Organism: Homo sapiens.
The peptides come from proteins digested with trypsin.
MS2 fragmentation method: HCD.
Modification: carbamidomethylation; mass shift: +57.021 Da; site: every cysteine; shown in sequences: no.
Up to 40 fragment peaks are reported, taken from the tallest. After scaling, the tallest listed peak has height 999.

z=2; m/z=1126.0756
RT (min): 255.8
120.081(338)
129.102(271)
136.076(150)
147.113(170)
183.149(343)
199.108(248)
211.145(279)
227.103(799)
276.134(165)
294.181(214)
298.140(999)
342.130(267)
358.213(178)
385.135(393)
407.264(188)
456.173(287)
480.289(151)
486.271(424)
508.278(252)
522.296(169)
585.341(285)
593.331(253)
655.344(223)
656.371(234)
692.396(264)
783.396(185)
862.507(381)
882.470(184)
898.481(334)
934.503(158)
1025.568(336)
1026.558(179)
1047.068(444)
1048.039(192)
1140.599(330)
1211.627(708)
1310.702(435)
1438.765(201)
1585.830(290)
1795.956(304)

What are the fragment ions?
120.08 [imm F], 129.10 [y1-18], 136.08 [imm Y], 147.11 [y1], 183.15 [int PI-28], 199.11 [int PE-28], 211.15 [int PI], 227.10 [int PE], 276.13 [int FQ], 294.18 [y2], 298.14 [int PEA], 358.21 [int PIF], 385.14 [b3], 407.26 [y3], 456.17 [b4], 486.27 [int PIFQ], 508.28 [int PEAPI], 522.30 [y4], 585.34 [int PIFQV], 593.33 [y5], 655.34 [int PEAPIF], 692.40 [y6], 862.51 [y8], 898.48 [y16^2], 1025.57 [y9], 1047.07 [y19^2], 1140.60 [y10], 1211.63 [y11], 1310.70 [y12], 1438.77 [y13], 1585.83 [y14], 1795.96 [y16]

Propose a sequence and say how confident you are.
* (carb)-DPEAPIFQVADYGIVADLFK [0.99]

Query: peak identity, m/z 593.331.
The peak at m/z 593.331 is y5: the last 5 residues (ADLFK), charge 1+.